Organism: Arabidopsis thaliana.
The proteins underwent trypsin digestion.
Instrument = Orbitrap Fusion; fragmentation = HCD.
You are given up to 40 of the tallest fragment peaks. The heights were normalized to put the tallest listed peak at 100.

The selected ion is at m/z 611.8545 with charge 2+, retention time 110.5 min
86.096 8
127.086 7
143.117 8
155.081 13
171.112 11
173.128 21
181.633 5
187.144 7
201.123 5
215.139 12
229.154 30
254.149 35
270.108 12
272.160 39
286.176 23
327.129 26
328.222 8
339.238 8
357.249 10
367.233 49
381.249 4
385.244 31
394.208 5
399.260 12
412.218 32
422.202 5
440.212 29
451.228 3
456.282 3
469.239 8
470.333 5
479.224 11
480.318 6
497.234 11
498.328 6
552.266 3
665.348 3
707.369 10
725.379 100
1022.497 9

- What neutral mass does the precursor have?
  1221.694 Da, from (m/z − 1.00728) × 2.

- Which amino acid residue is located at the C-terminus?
  Leucine or isoleucine, i.e. L/I.

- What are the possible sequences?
  - AVTLIPGDGIGPL, 0.99

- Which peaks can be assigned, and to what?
  - 86.096: imm(L/I)
- 127.086: int. PG-CO
- 143.117: a2
- 155.081: int. PG
- 171.112: b2
- 173.128: int. VT-CO
- 187.144: int. TL-CO
- 201.123: int. VT
- 215.139: int. TL
- 229.154: y2
- 254.149: b3-H2O
- 270.108: int. PGD
- 272.160: b3
- 286.176: y3
- 327.129: int. PGDG
- 328.222: int. TLI
- 357.249: a4
- 367.233: b4-H2O
- 381.249: y4-H2O
- 385.244: b4
- 399.260: y4
- 440.212: int. PGDGI
- 456.282: y5
- 470.333: a5
- 480.318: b5-H2O
- 497.234: int. PGDGIG
- 498.328: b5
- 707.369: y8-H2O
- 725.379: y8

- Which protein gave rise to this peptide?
  Isocitrate dehydrogenase [NAD] regulatory subunit 1, mitochondrial (IDH1, Q8LFC0), residues 39 to 51; the same sequence is also encoded elsewhere (other genes: 1).

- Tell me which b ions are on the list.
  b2, b3, b4 and b5.

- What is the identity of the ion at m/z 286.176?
  The ion at m/z 286.176 is y3, corresponding to the last 3 residues (GPL), charge 1+.

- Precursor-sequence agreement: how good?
  The theoretical m/z is 611.8557, which gives an error of -2.0 ppm.